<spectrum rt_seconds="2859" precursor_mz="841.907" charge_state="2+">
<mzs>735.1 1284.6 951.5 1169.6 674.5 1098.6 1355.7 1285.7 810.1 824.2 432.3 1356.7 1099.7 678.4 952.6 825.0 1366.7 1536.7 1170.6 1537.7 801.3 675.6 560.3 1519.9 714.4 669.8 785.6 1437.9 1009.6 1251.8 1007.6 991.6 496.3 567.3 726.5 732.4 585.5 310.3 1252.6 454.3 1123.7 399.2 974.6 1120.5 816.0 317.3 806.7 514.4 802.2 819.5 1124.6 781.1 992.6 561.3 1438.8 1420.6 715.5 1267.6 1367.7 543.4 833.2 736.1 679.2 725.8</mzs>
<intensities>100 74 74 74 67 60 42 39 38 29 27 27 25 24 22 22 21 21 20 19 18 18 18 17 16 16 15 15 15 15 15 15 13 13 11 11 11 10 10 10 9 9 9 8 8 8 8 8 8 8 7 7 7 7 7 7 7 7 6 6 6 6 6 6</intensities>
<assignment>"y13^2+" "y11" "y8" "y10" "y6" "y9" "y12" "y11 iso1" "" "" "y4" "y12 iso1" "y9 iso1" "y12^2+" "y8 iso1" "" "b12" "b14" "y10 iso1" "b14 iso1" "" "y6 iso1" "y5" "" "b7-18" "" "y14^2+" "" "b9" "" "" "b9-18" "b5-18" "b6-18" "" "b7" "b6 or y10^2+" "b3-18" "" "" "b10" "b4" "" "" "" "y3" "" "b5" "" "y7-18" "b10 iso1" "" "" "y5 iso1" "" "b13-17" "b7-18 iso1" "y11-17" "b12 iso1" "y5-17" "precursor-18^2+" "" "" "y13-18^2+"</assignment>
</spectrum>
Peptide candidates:
  LTIADAM[+15.9949]NYNQDAVK: 0.99
PTMs: oxidation on M7 | Calculated monoisotopic mass: 1681.7981 Da | Matched intensity: 78% | Bonds covered: 12 of 14 | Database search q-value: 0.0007 | Precursor neutral mass: 1681.799 Da

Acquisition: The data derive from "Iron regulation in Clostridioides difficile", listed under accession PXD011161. The sample material stems from Clostridioides difficile 050-P50-2011. The sample: material: cells (cytoplasmic proteome); genotype: wild type; treatment: high iron; dose: 15 µM iron; time: exponential growth phase; medium: Clostridium difficile minimal medium (CDMM). The sample was digested using trypsin. For these measurements the instrument was LTQ Orbitrap Elite and fragmentation was done by CID. Fragment masses are of low resolution, good to about 0.5 m/z.